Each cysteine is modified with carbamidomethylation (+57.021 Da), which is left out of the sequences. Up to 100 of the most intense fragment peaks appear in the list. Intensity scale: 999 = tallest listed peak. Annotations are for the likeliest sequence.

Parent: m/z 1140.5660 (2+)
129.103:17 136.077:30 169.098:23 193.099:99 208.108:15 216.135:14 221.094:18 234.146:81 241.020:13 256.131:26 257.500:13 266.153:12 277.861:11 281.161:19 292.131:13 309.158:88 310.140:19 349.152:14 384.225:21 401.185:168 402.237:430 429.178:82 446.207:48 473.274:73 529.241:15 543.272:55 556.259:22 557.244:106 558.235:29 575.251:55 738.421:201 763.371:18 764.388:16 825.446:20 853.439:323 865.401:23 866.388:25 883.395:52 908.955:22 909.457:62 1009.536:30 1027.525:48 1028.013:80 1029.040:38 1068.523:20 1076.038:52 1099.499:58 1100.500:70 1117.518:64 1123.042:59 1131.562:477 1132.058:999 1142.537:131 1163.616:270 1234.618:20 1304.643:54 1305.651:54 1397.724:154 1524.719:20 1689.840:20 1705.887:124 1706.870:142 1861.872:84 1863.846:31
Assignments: 234.15 -> y2; 402.24 -> y4; 473.27 -> y5; 738.42 -> y8; 825.45 -> y9; 1009.54 -> y11; 1163.62 -> y13; 1397.72 -> y15; 1705.89 -> y18; 853.44 -> y18^2; 1028.01 -> y21^2; 446.21 -> b4; 575.25 -> b5; 883.40 -> b8; 1117.52 -> b10; 129.10 -> y1-H2O; 216.14 -> y2-H2O; 384.23 -> y4-H2O; 908.96 -> y19-H2O^2; 909.46 -> y19-NH3^2; 208.11 -> b2-H2O; 429.18 -> b4-NH3; 557.24 -> b5-H2O; 865.40 -> b8-H2O; 1099.50 -> b10-H2O; 1100.50 -> b10-NH3; 1524.72 -> b15-H2O; 1861.87 -> b19-NH3; 1131.56 -> p-H2O^2; 1132.06 -> p-NH3^2; 169.10 -> PA internal; 193.10 -> GY-CO internal; 221.09 -> GY internal; 256.13 -> PAS internal; 266.15 -> PPA internal; 309.16 -> PPN internal; 543.27 -> PPNPH internal; 136.08 -> imm(Y)
Best hit: QPGYQ[+0.9840]PPNPHPGPSSPPAAPASK
Certainty: strong
Calculated mass: 2279.0971 Da
Intensity explained: 81%
Bond coverage: 11 of 22
Organism: Homo sapiens
Precursor neutral mass: 2279.117 Da

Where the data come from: Sample species: Homo sapiens. The enzyme used for digestion was trypsin. Fragmentation type: HCD.